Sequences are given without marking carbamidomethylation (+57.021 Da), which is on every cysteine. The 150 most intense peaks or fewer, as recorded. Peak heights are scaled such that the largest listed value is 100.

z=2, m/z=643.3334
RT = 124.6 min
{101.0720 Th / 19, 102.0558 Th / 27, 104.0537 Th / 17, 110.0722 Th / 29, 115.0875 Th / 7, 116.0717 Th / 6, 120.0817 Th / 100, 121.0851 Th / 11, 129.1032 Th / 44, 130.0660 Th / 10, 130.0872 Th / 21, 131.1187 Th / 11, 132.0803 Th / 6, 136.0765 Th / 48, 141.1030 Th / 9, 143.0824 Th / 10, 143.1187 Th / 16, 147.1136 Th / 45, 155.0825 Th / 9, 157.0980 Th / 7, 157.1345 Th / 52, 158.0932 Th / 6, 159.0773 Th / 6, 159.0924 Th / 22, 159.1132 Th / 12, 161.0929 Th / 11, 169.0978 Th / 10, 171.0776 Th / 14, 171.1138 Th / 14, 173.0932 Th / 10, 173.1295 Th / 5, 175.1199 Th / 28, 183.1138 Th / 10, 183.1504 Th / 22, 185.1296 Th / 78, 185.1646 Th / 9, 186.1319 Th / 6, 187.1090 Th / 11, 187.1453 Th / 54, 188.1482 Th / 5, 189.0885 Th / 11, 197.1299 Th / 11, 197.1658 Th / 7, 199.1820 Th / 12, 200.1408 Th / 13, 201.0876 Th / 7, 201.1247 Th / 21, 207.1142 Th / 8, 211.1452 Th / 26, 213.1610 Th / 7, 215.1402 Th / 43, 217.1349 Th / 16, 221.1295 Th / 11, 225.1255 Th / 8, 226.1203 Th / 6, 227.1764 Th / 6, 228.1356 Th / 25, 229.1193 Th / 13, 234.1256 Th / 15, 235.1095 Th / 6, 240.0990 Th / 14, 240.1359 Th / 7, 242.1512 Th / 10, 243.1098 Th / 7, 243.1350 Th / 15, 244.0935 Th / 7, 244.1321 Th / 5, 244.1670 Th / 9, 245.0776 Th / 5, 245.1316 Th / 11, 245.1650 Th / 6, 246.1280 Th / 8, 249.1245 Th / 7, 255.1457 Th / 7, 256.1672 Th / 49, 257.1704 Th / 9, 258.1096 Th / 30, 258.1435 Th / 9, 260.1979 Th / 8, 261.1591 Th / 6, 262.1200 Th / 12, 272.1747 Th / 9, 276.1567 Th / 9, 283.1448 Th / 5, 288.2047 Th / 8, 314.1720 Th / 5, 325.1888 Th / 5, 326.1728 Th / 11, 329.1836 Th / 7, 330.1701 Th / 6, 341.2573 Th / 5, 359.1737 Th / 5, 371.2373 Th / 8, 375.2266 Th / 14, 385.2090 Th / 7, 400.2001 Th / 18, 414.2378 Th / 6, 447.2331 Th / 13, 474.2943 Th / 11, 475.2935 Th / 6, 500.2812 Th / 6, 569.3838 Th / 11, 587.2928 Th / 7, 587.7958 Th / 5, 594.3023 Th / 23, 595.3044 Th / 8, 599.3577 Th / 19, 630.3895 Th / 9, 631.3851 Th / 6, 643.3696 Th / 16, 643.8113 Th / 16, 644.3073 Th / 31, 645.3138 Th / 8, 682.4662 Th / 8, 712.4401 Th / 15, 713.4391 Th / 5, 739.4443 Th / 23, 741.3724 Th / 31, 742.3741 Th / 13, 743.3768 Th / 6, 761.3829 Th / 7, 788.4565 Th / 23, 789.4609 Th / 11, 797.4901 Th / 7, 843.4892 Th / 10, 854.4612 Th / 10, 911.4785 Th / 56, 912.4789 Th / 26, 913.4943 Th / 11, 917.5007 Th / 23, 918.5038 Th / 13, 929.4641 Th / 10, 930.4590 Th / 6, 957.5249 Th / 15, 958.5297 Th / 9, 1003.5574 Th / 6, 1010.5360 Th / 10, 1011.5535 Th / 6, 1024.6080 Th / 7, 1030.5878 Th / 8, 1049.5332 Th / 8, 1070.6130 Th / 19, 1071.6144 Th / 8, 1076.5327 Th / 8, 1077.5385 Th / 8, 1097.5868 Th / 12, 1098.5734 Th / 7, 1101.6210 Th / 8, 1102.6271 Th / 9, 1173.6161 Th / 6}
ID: TSSVGLFFGAGSR
Estimated confidence: high
Formula: C57H88N16O18
Matched intensity: 19%
Taxon: Candida albicans
Observed mass: 1284.652 Da
Order taken from the database: T1-S2, S3-V4, G9-S12
Peaks accounted for: 120.0817 = immonium F; 121.0851 = immonium F 13C; 158.0932 = y1-NH3; 161.0929 = a2; 171.0776 = b2-H2O; 175.1199 = y1; 189.0885 = b2; 258.1096 = b3-H2O; 447.2331 = y5; 594.3023 = y6; 595.3044 = y6 13C; 741.3724 = y7; 742.3741 = y7 13C; 743.3768 = y7 13C2; 854.4612 = y8; 911.4785 = y9; 912.4789 = y9 13C; 1097.5868 = y11
Probably mixed in: IAALESAGVVVEK (2+, m/z 643.38): 147.1136 = y1; 185.1296 = b2; 256.1672 = b3; 276.1567 = y2; 375.2266 = y3; 474.2943 = y4; 630.3895 = y6; 788.4565 = y8; 917.5007 = y9; 1030.5878 = y10; 1101.6210 = y11

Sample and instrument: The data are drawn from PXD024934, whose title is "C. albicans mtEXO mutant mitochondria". The biological material was derived from Candida albicans. Conditions of this sample: material: isolated mitochondria; extract: FASP trypsin digest. Digest: trypsin. Tandem mass spectra were obtained on LTQ Orbitrap Elite by means of HCD fragmentation.